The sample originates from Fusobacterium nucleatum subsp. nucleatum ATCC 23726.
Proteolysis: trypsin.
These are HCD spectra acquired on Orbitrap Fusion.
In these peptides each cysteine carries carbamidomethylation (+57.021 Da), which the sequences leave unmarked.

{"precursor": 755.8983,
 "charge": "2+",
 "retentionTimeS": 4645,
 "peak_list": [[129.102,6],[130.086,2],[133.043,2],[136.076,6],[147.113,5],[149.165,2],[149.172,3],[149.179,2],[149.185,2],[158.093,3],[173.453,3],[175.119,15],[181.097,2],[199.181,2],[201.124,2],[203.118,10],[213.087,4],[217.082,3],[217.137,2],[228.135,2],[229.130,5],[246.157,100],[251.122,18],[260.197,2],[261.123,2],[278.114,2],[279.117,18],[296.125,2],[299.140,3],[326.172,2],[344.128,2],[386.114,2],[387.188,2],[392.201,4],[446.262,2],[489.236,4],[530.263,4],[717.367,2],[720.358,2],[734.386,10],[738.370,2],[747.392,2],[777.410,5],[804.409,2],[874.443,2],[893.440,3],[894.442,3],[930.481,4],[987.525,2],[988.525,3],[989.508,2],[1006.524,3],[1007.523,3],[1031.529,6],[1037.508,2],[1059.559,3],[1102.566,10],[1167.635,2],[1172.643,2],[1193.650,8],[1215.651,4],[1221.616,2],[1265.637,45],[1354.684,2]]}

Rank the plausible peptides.
FMIATGRPYLDAR [very high, 99%]

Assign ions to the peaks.
136.08 imm Y | 158.09 y1-NH3 | 175.12 y1 | 229.13 y2-NH3 | 246.16 y2 | 251.12 a2 | 261.12 PY internal | 279.12 b2 | 392.20 b3 | 489.24 PYLD internal | 734.39 y6 | 777.41 b7 | 930.48 y8-NH3 | 1031.53 y9-NH3 | 1102.57 y10-NH3 | 1215.65 y11-NH3 | 1265.64 b11

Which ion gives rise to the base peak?
The signal at m/z 246.157 corresponds to y2, namely the last 2 residues (AR), charge 1+.